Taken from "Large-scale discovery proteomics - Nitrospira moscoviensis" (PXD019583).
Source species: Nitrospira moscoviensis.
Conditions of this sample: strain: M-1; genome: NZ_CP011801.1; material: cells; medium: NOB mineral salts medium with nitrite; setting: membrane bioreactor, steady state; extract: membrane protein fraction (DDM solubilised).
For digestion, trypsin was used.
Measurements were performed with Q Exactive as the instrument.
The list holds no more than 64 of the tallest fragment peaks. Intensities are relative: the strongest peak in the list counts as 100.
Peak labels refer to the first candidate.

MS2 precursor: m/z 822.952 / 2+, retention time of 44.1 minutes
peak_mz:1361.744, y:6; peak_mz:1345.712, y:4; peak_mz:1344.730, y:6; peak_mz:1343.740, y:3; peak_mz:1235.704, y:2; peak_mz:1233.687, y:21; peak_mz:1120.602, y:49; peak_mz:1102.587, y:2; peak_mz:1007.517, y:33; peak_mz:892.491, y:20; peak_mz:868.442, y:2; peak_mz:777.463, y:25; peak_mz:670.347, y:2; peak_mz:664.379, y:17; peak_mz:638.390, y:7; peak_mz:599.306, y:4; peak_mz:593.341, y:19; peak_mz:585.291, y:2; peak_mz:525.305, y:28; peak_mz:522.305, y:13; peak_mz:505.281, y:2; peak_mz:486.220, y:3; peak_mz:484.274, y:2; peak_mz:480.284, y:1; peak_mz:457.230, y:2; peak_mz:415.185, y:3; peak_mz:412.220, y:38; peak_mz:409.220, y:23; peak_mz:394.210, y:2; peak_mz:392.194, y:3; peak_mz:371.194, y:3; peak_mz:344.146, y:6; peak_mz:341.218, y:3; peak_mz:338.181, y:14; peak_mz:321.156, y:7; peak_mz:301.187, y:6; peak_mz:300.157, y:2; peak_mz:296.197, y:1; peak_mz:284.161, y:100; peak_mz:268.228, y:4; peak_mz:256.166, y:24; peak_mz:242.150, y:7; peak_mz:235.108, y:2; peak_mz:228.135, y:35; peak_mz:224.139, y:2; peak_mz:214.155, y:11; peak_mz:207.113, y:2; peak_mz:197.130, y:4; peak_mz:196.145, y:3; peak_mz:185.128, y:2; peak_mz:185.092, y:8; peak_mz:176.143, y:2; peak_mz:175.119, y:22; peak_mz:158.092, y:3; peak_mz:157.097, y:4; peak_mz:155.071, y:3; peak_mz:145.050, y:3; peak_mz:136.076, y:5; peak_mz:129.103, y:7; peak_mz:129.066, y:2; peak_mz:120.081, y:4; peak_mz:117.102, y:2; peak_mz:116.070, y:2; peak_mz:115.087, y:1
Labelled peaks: 284.161 [b3], 1120.602 [y10], 412.220 [b4], 228.135 [internal VQ], 1007.517 [y9], 525.305 [b5], 777.463 [y7], 256.166 [a3], 409.220 [y3], 175.119 [y1], 1233.687 [y11], 892.491 [y8], 593.341 [y5], 664.379 [y6], 338.181 [y2], 522.305 [y4], 214.155 [internal QI-CO], 185.092 [b2], 242.150 [internal QI], 638.390 [b6], 321.156 [y2-NH3], 1344.730 [y12-NH3], 1361.744 [y12], 344.146 [internal LDD], 136.076 [Imm-Y], 157.097 [a2], 392.194 [y3-NH3], 158.092 [y1-NH3], 1343.740 [y12-H2O], 371.194 [internal DLAA], 341.218 [internal VQI], 415.185 [internal DDLA], 457.230 [internal ILDD], 300.157 [internal DLA], 207.113 [internal AY-CO], 185.128 [internal LA], 868.442 [b8], 505.281 [y4-NH3], 1102.587 [y10-H2O], 394.210 [b4-H2O], 235.108 [internal AY]
ID: (fo)-GVVQILDDLAALAYR
Confidence in the match: 90%
Modified residues: formylation on the N-terminus; Chemical formula: C74H121N19O23; Theoretical neutral mass: 1643.8883 Da; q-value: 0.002; Order not fixed by the main ion series: G1-V2